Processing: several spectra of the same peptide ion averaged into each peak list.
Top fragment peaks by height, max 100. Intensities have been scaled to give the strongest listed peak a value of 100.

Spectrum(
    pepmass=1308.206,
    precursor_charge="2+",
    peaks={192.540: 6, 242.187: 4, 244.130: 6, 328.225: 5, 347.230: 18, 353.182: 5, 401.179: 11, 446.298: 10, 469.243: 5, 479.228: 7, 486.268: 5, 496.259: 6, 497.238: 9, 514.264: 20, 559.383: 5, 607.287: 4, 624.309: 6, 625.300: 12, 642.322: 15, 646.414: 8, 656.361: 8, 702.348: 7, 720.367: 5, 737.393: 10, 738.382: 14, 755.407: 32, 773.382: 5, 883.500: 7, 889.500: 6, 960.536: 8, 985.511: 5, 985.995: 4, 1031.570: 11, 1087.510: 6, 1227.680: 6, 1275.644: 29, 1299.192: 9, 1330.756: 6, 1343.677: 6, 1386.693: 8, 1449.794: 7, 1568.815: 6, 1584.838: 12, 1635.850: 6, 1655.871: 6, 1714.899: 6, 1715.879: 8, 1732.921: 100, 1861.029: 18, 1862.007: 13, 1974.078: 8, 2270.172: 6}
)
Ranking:
1. GSQQLQLKPGESAFIAANESLVTVK [almost certain, 99%]
Chemical formula: C115H191N31O38 | Intensity explained: 76%
Annotation: y3 +TVK (347.230); y4 +V (446.298); y5 +L (559.383); y6 +S (646.414); y8 +NE (889.500); y9 +A (960.536); y10 +A (1031.570); y14 (1449.794); y16 +GE (1635.850); y17 +P (1732.921); y18 +K (1861.029); y19 +L (1974.078); b4 (401.179); b5 +L (514.264); b6 +Q (642.322); b7 +L (755.407); b8 +K (883.500); b15 (1584.838); b16 +A (1655.871); b19 2+ +ANE (985.511); y17-H2O (1714.899); y17-NH3 (1715.879); y23-NH3 2+ (1227.680); b5-H2O (496.259); b5-NH3 (497.238); b6-H2O (624.309); b6-NH3 (625.300); b7-H2O (737.393); b7-NH3 (738.382); a5 (486.268); precursor-H2O 2+ (1299.192); int LK (242.187); y18 isotope (1862.007)

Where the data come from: This one is from Escherichia coli. Peptides were fragmented with HCD.